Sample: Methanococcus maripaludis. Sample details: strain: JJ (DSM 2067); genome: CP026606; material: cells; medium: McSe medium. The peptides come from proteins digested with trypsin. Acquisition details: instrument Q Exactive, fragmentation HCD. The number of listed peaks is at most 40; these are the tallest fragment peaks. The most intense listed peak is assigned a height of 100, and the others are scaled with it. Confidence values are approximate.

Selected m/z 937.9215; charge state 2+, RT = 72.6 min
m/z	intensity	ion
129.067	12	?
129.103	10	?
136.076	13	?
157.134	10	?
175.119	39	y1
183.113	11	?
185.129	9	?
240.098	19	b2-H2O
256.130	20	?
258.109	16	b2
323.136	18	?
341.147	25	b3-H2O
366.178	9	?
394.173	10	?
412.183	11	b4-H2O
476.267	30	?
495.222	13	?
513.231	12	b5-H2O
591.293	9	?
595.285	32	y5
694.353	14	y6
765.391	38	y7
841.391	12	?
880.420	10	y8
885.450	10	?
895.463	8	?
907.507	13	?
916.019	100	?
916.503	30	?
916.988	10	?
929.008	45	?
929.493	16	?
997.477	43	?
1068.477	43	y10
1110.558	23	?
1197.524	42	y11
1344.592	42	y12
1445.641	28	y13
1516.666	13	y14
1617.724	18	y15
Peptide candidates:
  EQTATFEMGDAVGSFER [99%]
Formula: C79H119N21O30S
Neutral mass: 1873.828 Da
Peptide ends: one end was not made by the enzyme
Order not shown by the fragments: E1-Q2, M8-G9, G13-E16